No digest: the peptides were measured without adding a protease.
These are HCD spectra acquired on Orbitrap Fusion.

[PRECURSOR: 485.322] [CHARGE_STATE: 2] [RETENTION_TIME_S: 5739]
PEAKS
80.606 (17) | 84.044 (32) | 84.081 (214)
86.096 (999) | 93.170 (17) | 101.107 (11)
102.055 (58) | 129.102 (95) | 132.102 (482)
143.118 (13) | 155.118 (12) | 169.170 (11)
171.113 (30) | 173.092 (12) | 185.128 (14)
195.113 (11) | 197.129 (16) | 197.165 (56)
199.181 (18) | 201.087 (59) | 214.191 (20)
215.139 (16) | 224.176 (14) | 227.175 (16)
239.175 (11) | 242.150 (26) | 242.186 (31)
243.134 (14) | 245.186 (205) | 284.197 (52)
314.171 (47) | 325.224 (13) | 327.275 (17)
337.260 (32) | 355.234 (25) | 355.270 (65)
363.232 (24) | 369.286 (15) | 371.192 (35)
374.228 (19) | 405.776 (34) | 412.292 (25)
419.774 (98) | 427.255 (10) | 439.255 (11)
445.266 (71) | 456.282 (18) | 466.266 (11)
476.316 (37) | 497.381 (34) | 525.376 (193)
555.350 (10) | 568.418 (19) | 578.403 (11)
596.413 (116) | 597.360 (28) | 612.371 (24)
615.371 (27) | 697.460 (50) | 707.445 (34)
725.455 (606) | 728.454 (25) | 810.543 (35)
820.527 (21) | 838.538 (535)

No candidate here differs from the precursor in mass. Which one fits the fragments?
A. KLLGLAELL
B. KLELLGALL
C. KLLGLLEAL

KLLGLAELL, option A.

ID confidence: confident, 99%
Annotated peaks: 132.102 = y1; 245.186 = y2; 374.228 = y3; 445.266 = y4; 615.371 = y6; 728.454 = y7; 242.186 = b2; 355.270 = b3; 412.292 = b4; 525.376 = b5; 596.413 = b6; 725.455 = b7; 363.232 = b7++; 838.538 = b8; 419.774 = b8++; 227.175 = y2-H2O; 427.255 = y4-H2O; 597.360 = y6-H2O; 224.176 = b2-H2O; 337.260 = b3-H2O; 578.403 = b6-H2O; 707.445 = b7-H2O; 820.527 = b8-H2O; 101.107 = a1; 214.191 = a2; 327.275 = a3; 497.381 = a5; 568.418 = a6; 697.460 = a7; 810.543 = a8; 476.316 = prec-H2O++; 143.118 = int(LG-CO); 171.113 = int(LG); 173.092 = int(AE-CO); 185.128 = int(LA); 201.087 = int(AE); 215.139 = int(EL-CO); 242.150 = int(GLA); 243.134 = int(EL); 284.197 = int(LLG); 314.171 = int(LAE); 355.234 = int(LGLA); 371.192 = int(GLAE); 84.044 = immonium E-H2O; 84.081 = immonium K-NH3; 86.096 = immonium L/I; 102.055 = immonium E